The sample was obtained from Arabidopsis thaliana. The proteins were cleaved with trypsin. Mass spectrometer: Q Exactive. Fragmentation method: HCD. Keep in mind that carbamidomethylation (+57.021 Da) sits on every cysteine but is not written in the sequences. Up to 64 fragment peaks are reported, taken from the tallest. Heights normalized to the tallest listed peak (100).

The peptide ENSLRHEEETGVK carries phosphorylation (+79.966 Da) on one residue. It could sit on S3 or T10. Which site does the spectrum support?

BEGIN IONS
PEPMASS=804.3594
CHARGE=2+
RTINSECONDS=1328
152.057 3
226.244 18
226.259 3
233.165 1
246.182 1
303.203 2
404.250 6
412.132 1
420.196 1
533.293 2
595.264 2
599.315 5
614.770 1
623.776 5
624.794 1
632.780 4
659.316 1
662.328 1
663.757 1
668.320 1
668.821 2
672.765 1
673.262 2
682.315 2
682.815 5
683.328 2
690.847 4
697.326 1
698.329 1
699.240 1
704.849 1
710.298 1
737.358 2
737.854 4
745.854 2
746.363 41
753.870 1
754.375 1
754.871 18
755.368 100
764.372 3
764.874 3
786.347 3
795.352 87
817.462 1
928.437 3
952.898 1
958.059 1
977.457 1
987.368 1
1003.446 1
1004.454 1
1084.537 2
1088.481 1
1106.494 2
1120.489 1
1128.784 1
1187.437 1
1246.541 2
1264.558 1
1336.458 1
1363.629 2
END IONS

The modification lies on S3, hence ENS[Phospho]LRHEEETGVK. Putting the modification on S3 matches y(4) at 404.250, y(10)++ at 599.315 and y(8) at 928.437; putting it on T10 does not.

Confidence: 0.99
Peaks accounted for:
mz,ion
246.182,y(2) +VK
303.203,y(3) +G
404.250,y(4) +T
533.293,y(5) +E
928.437,y(8) +HEE
1084.537,y(9) +R
599.315,y(10)++ +L
682.815,y(11)++ +S[Phospho]
690.847,y(12)-H3PO4++
1106.494,b(9)-H3PO4
1187.437,b(9)-NH3
1264.558,b(11)-H3PO4
632.780,b(11)-H3PO4++
672.765,b(11)-H2O++
673.262,b(11)-NH3++
1363.629,b(12)-H3PO4
682.315,b(12)-H3PO4++
755.368,precursor-H3PO4++
795.352,precursor-H2O++